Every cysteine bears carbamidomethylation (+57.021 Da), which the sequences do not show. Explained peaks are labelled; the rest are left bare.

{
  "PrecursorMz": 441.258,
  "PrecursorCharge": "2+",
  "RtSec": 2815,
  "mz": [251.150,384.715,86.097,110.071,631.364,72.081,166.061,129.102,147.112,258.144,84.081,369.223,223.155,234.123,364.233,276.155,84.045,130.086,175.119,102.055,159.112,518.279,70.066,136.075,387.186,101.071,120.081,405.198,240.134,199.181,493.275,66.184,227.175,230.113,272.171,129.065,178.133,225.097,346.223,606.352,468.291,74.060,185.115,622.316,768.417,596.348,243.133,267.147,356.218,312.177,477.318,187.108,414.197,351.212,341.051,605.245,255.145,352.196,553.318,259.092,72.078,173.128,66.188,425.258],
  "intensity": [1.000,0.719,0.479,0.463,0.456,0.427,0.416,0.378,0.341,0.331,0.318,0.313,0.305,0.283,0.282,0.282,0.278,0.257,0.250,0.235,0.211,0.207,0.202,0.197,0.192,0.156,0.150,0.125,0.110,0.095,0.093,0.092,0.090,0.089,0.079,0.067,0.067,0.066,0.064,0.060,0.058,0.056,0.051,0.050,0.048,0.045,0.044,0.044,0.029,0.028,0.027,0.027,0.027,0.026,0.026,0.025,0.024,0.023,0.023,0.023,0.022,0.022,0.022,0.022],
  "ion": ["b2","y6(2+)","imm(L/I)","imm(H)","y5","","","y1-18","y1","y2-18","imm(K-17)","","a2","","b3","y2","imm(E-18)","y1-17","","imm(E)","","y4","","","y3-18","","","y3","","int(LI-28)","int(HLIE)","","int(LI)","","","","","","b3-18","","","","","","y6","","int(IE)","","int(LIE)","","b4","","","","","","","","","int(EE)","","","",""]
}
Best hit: LHLIEEK
Estimated confidence: 0.50
Other candidates: LHILEEK, probability 0.50
Observed mass: 880.501 Da

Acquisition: Organism: Mus musculus. Experimental condition: strain: Pkd1 flox/flox; Pax8rtTA; TetOCre; material: primary kidney cell culture; extract: anti-Anks3 immunoprecipitate, 75 kDa gel band. Cleaved with trypsin. Run on Q Exactive Plus.